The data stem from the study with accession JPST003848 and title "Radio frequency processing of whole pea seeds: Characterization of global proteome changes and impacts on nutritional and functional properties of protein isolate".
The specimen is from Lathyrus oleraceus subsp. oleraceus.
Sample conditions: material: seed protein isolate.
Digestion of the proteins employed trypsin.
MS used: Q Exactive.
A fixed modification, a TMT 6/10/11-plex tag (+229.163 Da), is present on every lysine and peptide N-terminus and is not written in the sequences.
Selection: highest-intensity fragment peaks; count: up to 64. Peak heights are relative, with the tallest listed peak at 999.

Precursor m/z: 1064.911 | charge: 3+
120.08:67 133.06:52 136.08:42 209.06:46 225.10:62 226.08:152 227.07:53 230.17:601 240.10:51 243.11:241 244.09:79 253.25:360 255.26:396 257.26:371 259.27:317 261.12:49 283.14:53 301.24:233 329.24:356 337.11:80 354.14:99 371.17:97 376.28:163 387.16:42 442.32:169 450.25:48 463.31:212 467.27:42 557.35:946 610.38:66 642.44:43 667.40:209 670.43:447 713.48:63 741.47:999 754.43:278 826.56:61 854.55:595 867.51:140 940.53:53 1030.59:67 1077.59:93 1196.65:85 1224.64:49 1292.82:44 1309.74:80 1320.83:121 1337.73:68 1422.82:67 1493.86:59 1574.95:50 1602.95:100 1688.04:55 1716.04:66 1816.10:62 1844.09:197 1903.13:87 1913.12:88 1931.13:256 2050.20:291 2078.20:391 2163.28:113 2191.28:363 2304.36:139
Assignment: VLDLAIPVNRPGQLQSFLLSGNQNQQN
Reliability: 0.99
Modified residues: only the fixed ones
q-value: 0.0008
Precursor neutral mass: 3191.711 Da
Order taken from the database: P7-R10, P11-Q13, S20-Q25
Assigned peaks: y1 at 133.06, y2 at 261.12, b1 at 329.24, b2 at 442.32, b3 at 557.35, b4 at 670.43, b5 at 741.47, b6 at 854.55, b10 at 1320.83, b13 at 1602.95, b14 at 1716.04, b15 at 1844.09, b16 at 1931.13, b17 at 2078.20, b18 at 2191.28, b19 at 2304.36, y2-18 at 243.11, y2-17 at 244.09, y3-18 at 371.17, b16-18 at 1913.12, b17-18^2 at 1030.59, a1 at 301.24, a4 at 642.44, a5 at 713.48, a6 at 826.56, a10 at 1292.82, a14 at 1688.04, a15 at 1816.10, a16 at 1903.13, a17 at 2050.20, a18 at 2163.28, PGQ internal at 283.14, SGNQ internal at 387.16, PVNR internal at 467.27, F immonium at 120.08, intact tag at 230.17